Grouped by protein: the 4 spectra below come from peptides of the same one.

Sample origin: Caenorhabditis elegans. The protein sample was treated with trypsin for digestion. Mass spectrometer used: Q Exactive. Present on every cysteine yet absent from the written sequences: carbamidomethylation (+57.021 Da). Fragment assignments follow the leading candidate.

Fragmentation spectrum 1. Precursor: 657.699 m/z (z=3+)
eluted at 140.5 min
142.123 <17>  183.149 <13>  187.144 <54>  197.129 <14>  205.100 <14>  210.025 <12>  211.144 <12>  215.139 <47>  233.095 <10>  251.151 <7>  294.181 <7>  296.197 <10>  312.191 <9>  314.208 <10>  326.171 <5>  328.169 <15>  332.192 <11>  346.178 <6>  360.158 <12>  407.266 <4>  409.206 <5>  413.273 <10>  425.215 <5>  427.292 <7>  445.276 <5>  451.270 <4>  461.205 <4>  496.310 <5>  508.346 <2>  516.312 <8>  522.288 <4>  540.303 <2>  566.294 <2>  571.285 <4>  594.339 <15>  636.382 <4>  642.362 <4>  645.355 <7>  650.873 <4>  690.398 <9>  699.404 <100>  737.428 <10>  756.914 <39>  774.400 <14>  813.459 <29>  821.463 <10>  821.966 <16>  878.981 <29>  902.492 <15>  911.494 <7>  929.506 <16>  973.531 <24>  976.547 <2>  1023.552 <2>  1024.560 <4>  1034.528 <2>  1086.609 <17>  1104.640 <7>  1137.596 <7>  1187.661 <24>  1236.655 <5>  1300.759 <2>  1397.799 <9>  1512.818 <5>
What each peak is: 332.19 [y3+ +NAK]; 445.28 [y4+ +L]; 516.31 [y5+ +A]; 645.36 [y6+ +E]; 774.40 [y7+ +E]; 902.49 [y8+ +K]; 973.53 [y9+ +A]; 1086.61 [y10+ +L]; 1187.66 [y11+ +T]; 594.34 [y11++]; 1300.76 [y12+ +L]; 650.87 [y12++]; 1397.80 [y13+ +P]; 699.40 [y13++]; 1512.82 [y14+ +D]; 756.91 [y14++]; 813.46 [y15++ +L]; 878.98 [y16++ +M]; 929.51 [y17++ +T]; 215.14 [b2+ +LT]; 346.18 [b3+ +M]; 642.36 [y12-NH3++]; 690.40 [y13-H2O++]; 197.13 [b2-H2O+]; 328.17 [b3-H2O+]; 187.14 [a2+]; 183.15 [internal PL-CO]; 205.10 [internal TM-CO]; 211.14 [internal PL]; 233.10 [internal TM]; 294.18 [internal PLT-H2O]; 312.19 [internal PLT]; 326.17 [internal LDP]; 360.16 [internal MLD]; 461.21 [internal TMLD]; 496.31 [internal PLTLA]
Candidates:
#1 LTMLDPLTLAKEEALNAK (0.99)

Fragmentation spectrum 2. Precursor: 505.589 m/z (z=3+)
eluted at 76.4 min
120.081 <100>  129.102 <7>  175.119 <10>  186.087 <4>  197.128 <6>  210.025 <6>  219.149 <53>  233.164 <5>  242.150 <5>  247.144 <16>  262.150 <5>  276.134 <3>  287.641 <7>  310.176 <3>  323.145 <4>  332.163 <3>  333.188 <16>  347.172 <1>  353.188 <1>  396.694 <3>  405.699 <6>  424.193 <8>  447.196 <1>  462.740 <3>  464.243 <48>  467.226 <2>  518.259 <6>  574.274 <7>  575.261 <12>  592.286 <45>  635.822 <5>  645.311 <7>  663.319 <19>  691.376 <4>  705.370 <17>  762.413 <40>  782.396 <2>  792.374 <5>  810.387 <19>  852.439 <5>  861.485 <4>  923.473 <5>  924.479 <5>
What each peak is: 175.12 [y1+ +R]; 262.15 [y2+ +S]; 333.19 [y3+ +A]; 705.37 [y6+ +LQM]; 353.19 [y6++]; 852.44 [y7+ +F]; 323.15 [b3+ +GHQ]; 424.19 [b4+ +T]; 592.29 [b6+ +PA]; 663.32 [b7+ +A]; 332.16 [b7++]; 810.39 [b8+ +F]; 405.70 [b8++]; 923.47 [b9+ +L]; 574.27 [b6-H2O+]; 575.26 [b6-NH3+]; 287.64 [b6-H2O++]; 645.31 [b7-H2O+]; 792.37 [b8-H2O+]; 396.69 [b8-H2O++]; 782.40 [a8+]; 242.15 [internal LQ]; 120.08 [Imm-F]; 924.48 [b9+ isotope]
Candidates:
#1 GHQTPAAFLQMASR (0.98)

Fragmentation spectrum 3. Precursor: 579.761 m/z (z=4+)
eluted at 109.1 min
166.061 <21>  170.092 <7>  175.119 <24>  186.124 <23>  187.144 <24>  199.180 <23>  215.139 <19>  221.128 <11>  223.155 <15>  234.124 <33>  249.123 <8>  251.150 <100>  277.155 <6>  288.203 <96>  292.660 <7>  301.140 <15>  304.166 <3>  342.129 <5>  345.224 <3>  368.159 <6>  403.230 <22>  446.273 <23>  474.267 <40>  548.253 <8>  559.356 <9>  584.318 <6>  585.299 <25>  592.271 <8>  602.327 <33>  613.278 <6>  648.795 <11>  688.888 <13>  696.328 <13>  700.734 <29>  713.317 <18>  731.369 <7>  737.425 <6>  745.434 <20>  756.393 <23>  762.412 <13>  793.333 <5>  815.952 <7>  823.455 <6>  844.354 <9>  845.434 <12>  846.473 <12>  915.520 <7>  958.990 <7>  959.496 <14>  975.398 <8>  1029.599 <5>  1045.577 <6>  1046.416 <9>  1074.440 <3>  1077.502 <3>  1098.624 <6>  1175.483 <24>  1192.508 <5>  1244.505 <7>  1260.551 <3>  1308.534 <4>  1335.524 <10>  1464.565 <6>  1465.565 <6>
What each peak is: 175.12 [y1+ +R]; 288.20 [y2+ +L]; 403.23 [y3+ +D]; 474.27 [y4+ +A]; 602.33 [y5+ +Q]; 731.37 [y6+ +E]; 251.15 [b2+ +LH]; 592.27 [b5+ +PED]; 613.28 [b10++]; 648.80 [b11++ +A]; 713.32 [b12++ +E]; 793.33 [b13++ +C]; 584.32 [y5-H2O+]; 585.30 [y5-NH3+]; 292.66 [y5-H2O++]; 223.16 [a2+]; 342.13 [internal PED]
Candidates:
#1 LHPEDFAFHMAECEQADLR (0.99)

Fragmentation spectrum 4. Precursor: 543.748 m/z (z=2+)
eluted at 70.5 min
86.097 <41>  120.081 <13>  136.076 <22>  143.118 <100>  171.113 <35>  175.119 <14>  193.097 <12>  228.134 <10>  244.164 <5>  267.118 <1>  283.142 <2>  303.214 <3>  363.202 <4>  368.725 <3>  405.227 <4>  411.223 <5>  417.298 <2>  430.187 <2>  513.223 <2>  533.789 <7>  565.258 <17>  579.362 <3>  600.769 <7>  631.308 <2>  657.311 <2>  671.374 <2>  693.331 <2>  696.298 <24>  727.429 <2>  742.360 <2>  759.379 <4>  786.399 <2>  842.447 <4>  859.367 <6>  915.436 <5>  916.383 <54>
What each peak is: 175.12 [y1+ +R]; 405.23 [y3+ +MV]; 565.26 [y4+ +C]; 696.30 [y5+ +M]; 859.37 [y6+ +Y]; 430.19 [y6++]; 916.38 [y7+ +G]; 171.11 [b2+ +AV]; 228.13 [b3+ +G]; 143.12 [a2+]; 136.08 [Imm-Y]
Candidates:
#1 AVGYMCMVR (0.99)

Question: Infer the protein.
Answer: Putative aminopeptidase W07G4.4 (lap-2, Q27245).

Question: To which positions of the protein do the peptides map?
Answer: AVGYMCMVR (318-326), LTMLDPLTLAKEEALNAK (359-376), LHPEDFAFHMAECEQADLR (431-449), GHQTPAAFLQMASR (462-475).

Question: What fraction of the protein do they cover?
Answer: In residues: 60 of 522, or 11%.